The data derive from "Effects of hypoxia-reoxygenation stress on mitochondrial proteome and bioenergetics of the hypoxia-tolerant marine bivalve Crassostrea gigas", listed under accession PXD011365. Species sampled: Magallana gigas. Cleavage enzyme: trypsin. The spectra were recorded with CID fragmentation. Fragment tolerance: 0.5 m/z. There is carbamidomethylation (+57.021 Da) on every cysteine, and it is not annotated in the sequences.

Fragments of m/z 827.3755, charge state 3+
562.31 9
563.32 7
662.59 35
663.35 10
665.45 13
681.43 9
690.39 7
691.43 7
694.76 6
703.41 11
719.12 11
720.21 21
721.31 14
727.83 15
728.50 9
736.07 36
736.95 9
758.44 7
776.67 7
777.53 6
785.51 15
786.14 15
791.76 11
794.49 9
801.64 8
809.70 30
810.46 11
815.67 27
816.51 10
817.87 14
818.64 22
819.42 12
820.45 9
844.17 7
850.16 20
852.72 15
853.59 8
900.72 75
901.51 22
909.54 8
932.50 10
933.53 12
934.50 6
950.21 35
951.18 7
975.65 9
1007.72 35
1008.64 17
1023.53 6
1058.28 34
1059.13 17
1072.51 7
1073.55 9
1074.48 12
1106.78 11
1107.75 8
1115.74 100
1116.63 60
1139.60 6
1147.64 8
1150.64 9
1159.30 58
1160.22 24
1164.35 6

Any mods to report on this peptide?
No, nothing to report.

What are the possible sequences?
YSDTDVTEVFGKDNDEYDVLR
Confidence: confident
Other candidates: none in contention

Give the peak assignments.
y11++ 662.59, y5+ 665.45, b6+ 681.43, y12++ 736.07, y13++ 785.51, y6+ 794.49, b15++ 844.17, y14++ 850.16, y15++ 900.72, y7+ 909.54, y16++ 950.21, y17++ 1007.72, y8+ 1023.53, y18++ 1058.28, y19++ 1115.74, y20++ 1159.30

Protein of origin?
UDP-glucose:glycoprotein glucosyltransferase 1 (A0A8W8IXA6), residues 586 to 606; it is shared, with other genes numbering 1.

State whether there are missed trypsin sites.
missed=1; after K12.

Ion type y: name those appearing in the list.
y5, y6, y7, y8, y11, y12, y13, y14, y15, y16, y17, y18, y19 and y20.